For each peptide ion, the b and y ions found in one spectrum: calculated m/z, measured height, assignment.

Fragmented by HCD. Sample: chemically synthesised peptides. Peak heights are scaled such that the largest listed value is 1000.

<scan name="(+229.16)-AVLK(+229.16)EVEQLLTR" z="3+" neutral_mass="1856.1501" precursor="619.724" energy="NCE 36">
<moz>175.1190 276.1666 301.2073 389.2507 400.2757 435.8125 500.3338 513.3598 549.8680 614.3893 630.3933 672.9061 678.4186 729.4481 734.9606 759.4359 778.9823 791.5026 842.0265 858.5043 987.5469</moz>
<i>611 111 278 56 222 167 500 111 333 722 222 111 1000 222 722 111 278 278 278 167 111</i>
<assignment>"y(1)" "y(2)" "b(1)" "y(3)" "b(2)" "b(4)^2" "b(5)^2" "b(3)" "b(6)^2" "b(7)^2" "y(5)" "y(9)^2" "b(8)^2" "y(10)^2" "b(9)^2" "y(6)" "y(11)^2" "b(10)^2" "b(11)^2" "y(7)" "y(8)"</assignment>
</scan>

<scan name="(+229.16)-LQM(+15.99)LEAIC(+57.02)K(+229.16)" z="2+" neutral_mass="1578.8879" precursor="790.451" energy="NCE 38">
<moz>343.2543 376.2757 471.3128 536.3064 618.3483 649.3904 720.4276 731.4323 849.4702 860.4749 931.5120 962.5542 1044.5961 1237.6482</moz>
<i>1000 500 770 890 120 370 540 60 300 100 70 210 60 20</i>
<assignment>"b(1)" "y(1)" "b(2)" "y(2)" "b(3)" "y(3)" "y(4)" "b(4)" "y(5)" "b(5)" "b(6)" "y(6)" "b(7)" "y(8)"</assignment>
</scan>

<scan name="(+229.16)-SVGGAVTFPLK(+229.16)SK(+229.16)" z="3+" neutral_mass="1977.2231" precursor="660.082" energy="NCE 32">
<moz>317.2022 376.2757 410.7865 416.2707 463.3078 473.2921 515.8549 530.3136 589.3891 601.3507 639.9129 689.4471 700.4191 724.9657 753.4764 758.4686 781.9872 801.4668 801.9846 820.5657 831.5214 933.6497 948.5352 1030.7025 1177.7709 1278.8186</moz>
<i>200 130 100 160 230 80 1000 70 320 280 210 110 240 70 100 250 280 240 80 100 140 30 180 300 40 30</i>
<assignment>"b(1)" "y(1)" "y(3)^2" "b(2)" "y(2)" "b(3)" "y(5)^2" "b(4)" "y(6)^2" "b(5)" "y(7)^2" "y(8)^2" "b(6)" "y(9)^2" "y(10)^2" "b(11)^2" "y(11)^2" "b(7)" "b(12)^2" "y(3)" "y(12)^2" "y(4)" "b(8)" "y(5)" "y(6)" "y(7)"</assignment>
</scan>

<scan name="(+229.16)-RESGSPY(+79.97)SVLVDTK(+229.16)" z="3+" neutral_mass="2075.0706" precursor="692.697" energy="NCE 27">
<moz>258.1606 301.6766 330.1873 346.2130 373.7034 376.2757 386.2713 402.7551 422.2297 477.3234 515.3139 543.7446 587.2606 592.3503 602.3459 636.7948 659.3674 665.8465 691.4188 742.8710 746.3994 800.3845 804.5028 850.9083 903.5712 990.6033 1173.5139 1233.6329 1272.5823 1330.6857 1385.6664</moz>
<i>20 40 40 20 860 220 10 40 20 540 20 130 290 1000 10 910 20 330 880 620 180 350 460 50 30 40 10 10 40 140 20</i>
<assignment>"b(2)^2" "b(3)^2" "b(4)^2" "y(4)^2" "b(5)^2" "y(1)" "b(1)" "y(5)^2" "b(6)^2" "y(2)" "b(2)" "b(7)^2" "b(8)^2" "y(3)" "b(3)" "b(9)^2" "b(4)" "y(9)^2" "y(4)" "b(11)^2" "b(5)" "b(12)^2" "y(5)" "b(13)^2" "y(6)" "y(7)" "b(8)" "y(8)" "b(9)" "y(9)" "b(10)"</assignment>
</scan>

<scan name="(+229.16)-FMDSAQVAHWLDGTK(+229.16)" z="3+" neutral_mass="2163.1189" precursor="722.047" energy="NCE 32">
<moz>376.2757 377.2386 474.7712 477.3234 508.2791 534.3448 543.3007 578.8193 608.8027 623.3060 628.3535 649.3718 701.8424 710.3381 758.3845 762.4559 771.4173 781.3752 815.8979 828.9308 844.4086 894.4510 909.4338 948.5352 1008.5022 1079.5393 1085.5941 1156.6312 1216.5983</moz>
<i>140 40 20 80 40 680 390 90 830 210 30 750 360 110 200 1000 70 170 210 10 20 20 450 710 270 700 150 60 50</i>
<assignment>"y(1)" "b(1)" "y(6)^2" "y(2)" "b(2)" "y(3)" "y(7)^2" "y(8)^2" "b(9)^2" "b(3)" "y(9)^2" "y(4)" "b(10)^2" "b(4)" "b(11)^2" "y(5)" "y(12)^2" "b(5)" "b(12)^2" "y(13)^2" "b(13)^2" "y(14)^2" "b(6)" "y(6)" "b(7)" "b(8)" "y(7)" "y(8)" "b(9)"</assignment>
</scan>

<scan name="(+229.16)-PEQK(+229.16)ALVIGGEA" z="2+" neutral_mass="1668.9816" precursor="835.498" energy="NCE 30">
<moz>333.1405 446.2245 456.2656 545.2930 563.3552 584.3242 612.8895 669.4315 697.9422 726.4529 790.9742 941.5820 1012.6191 1086.6720 1125.7032 1214.7306 1224.7716 1337.8557</moz>
<i>20 50 80 20 450 30 1000 920 300 200 560 20 30 30 70 40 70 20</i>
<assignment>"y(4)" "y(5)" "b(2)" "y(6)" "b(6)^2" "b(3)" "b(7)^2" "b(8)^2" "b(9)^2" "b(10)^2" "b(11)^2" "b(4)" "b(5)" "y(9)" "b(6)" "y(10)" "b(7)" "b(8)"</assignment>
</scan>

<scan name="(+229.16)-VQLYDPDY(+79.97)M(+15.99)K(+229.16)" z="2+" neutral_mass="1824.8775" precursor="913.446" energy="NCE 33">
<moz>329.2386 376.2757 457.2972 489.7139 523.3112 570.3813 733.4446 766.3408 848.4716 978.4205 1060.5513 1093.4474 1256.5107 1303.5809 1369.5948</moz>
<i>340 140 330 20 20 230 180 90 1000 310 100 50 30 10 20</i>
<assignment>"b(1)" "y(1)" "b(2)" "y(5)^2" "y(2)" "b(3)" "b(4)" "y(3)" "b(5)" "y(5)" "b(7)" "y(6)" "y(7)" "b(8)" "y(8)"</assignment>
</scan>

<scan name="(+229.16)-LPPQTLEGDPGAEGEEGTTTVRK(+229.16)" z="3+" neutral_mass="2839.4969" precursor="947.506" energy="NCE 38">
<moz>343.2543 376.2757 417.2740 440.3070 496.3085 532.3768 560.8298 625.3511 653.8618 665.4184 718.3831 732.4929 753.9017 766.4661 782.4124 830.9388 879.5501 888.4523 916.9630 934.5883 981.4843 991.6097 1008.5927 1038.0264 1088.5502 1120.6523 1152.5795 1180.6411 1201.1058 1249.6322 1306.7164 1435.7590 1660.8704</moz>
<i>600 100 20 70 120 10 70 10 130 50 40 10 40 50 40 1000 10 10 60 10 40 50 20 20 20 40 10 100 20 90 40 20 80</i>
<assignment>"b(1)" "y(1)" "y(5)^2" "b(2)" "y(7)^2" "y(2)" "y(8)^2" "y(9)^2" "y(10)^2" "b(4)" "y(11)^2" "y(4)" "y(12)^2" "b(5)" "y(13)^2" "y(14)^2" "b(6)" "y(15)^2" "y(16)^2" "y(6)" "y(17)^2" "y(7)" "b(7)" "y(18)^2" "y(19)^2" "y(8)" "y(20)^2" "b(9)" "y(21)^2" "y(22)^2" "y(10)" "y(11)" "y(14)"</assignment>
</scan>

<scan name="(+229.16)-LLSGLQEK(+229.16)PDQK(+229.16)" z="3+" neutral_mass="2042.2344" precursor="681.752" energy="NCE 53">
<moz>343.2543 376.2757 456.3383 504.3343 543.3704 600.3918 619.3613 713.4759 716.4140 841.5345 970.5771</moz>
<i>1000 240 330 280 200 280 40 100 150 60 30</i>
<assignment>"b(1)" "y(1)" "b(2)" "y(2)" "b(3)" "b(4)" "y(3)" "b(5)" "y(4)" "b(6)" "b(7)"</assignment>
</scan>

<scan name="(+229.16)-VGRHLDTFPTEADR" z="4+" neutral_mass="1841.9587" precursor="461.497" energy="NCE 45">
<moz>175.1190 181.0951 227.1449 271.6842 290.1459 303.1819 329.2386 340.2137 361.1830 386.2601 396.7557 454.2692 490.2256 504.7930 542.3612 578.3273 591.2733 679.4201 688.3260 907.5311</moz>
<i>490 50 10 100 70 40 50 160 230 30 100 1000 180 100 80 20 190 20 80 40</i>
<assignment>"y(1)" "y(3)^2" "b(4)^3" "b(3)^2" "y(2)" "b(6)^3" "b(1)" "b(4)^2" "y(3)" "b(2)" "b(5)^2" "b(6)^2" "y(4)" "b(7)^2" "b(3)" "b(8)^2" "y(5)" "b(4)" "y(6)" "b(6)"</assignment>
</scan>

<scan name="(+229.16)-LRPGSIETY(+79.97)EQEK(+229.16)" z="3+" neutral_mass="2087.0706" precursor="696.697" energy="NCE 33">
<moz>250.1813 327.2184 343.2543 370.7345 376.2757 427.2765 491.7978 499.3554 505.3183 542.3217 553.7521 633.3769 663.8364 728.3577 762.4195 792.3870 795.3685 853.5457 856.9083 982.5883 1005.4492 1106.4968 1235.5394 1455.7083</moz>
<i>120 60 140 200 530 510 1000 190 430 250 70 410 260 470 230 220 170 30 210 80 130 340 90 30</i>
<assignment>"b(2)^2" "b(4)^2" "b(1)" "b(5)^2" "y(1)" "b(6)^2" "b(7)^2" "b(2)" "y(2)" "b(8)^2" "y(6)^2" "y(3)" "b(9)^2" "b(10)^2" "y(4)" "b(11)^2" "y(11)^2" "b(6)" "b(12)^2" "b(7)" "y(5)" "y(6)" "y(7)" "b(10)"</assignment>
</scan>